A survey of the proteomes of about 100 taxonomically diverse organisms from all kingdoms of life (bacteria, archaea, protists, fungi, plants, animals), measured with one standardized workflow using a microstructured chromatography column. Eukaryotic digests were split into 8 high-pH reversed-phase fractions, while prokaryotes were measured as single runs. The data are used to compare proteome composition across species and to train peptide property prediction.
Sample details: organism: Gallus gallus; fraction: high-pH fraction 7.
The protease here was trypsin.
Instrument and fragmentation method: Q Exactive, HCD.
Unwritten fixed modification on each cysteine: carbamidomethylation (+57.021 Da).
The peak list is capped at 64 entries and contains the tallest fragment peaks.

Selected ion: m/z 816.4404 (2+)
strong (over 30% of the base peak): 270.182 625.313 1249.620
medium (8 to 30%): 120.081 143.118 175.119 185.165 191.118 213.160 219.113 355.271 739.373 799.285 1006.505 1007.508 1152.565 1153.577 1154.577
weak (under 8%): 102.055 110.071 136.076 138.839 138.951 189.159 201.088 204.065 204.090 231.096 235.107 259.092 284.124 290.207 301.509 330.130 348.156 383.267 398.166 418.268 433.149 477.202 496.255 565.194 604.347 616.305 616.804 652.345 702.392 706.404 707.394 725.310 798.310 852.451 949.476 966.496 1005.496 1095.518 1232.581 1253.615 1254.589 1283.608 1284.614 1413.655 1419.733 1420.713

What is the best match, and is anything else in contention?
VLGIPGENLSGVYSAR
Assignment confidence: high, 99%
Close rivals: none

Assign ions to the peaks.
175.12 (y1), 496.26 (y4), 652.35 (y6), 739.37 (y7), 852.45 (y8), 966.50 (y9), 1152.57 (y11), 1249.62 (y12), 625.31 (y12^2), 1419.73 (y14), 213.16 (b2), 270.18 (b3), 383.27 (b4), 949.48 (y9-NH3), 1232.58 (y12-NH3), 616.31 (y12-H2O^2), 616.80 (y12-NH3^2), 185.17 (a2), 355.27 (a4), 284.12 (int. PGE), 398.17 (int. PGEN), 102.06 (Imm-E), 136.08 (Imm-Y), 1153.58 (y11 isotope)

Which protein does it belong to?
NADPH:adrenodoxin oxidoreductase, mitochondrial (FDXR, A0A8V1AJY3, Gallus gallus), residues 205 to 220.

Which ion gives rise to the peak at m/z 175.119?
At m/z 175.119 the ion is y1, which denotes the last residue (R), charge 1+.

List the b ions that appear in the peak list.
b2, b3 and b4.